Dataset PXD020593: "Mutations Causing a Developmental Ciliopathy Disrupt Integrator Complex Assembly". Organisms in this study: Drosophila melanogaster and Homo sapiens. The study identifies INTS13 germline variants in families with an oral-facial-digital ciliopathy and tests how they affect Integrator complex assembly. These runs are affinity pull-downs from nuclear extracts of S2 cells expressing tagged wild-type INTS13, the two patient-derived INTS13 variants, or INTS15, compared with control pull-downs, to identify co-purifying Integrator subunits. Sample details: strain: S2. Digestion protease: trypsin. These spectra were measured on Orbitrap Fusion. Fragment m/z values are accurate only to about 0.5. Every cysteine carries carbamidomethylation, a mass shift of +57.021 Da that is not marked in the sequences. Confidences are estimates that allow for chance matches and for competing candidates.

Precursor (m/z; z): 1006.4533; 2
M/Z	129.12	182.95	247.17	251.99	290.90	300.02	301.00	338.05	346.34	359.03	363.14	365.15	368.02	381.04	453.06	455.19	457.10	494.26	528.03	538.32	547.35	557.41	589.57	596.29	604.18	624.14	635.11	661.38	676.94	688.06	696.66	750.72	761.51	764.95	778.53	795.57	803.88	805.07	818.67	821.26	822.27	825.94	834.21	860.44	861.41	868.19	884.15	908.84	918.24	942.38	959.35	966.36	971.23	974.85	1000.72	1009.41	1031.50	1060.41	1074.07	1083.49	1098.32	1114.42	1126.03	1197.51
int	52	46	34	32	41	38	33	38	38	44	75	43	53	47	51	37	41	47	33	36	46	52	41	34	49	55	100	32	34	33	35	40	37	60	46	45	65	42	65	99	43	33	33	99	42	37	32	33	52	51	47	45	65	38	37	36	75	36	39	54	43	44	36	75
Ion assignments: 363.14: y3; 635.11: y6; 821.26: y8; 822.27: y8+i; 1009.41: y10; 1197.51: y12
Ranking:
#1 AAVGSVSDGATSSTADGQSGMR (confidence 90%)
Modifications: none
Chemical formula: C77H130N26O35S
Calculated mass: 2010.8913 Da
Error: +0.4 ppm
Matched intensity: 14%
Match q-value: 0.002
Species: Drosophila melanogaster
Neutral mass: 2010.892 Da
Order not fixed by the main ion series: A1-A10, T11-S12, S13-T14, A15-D16, G17-S19, G20-R22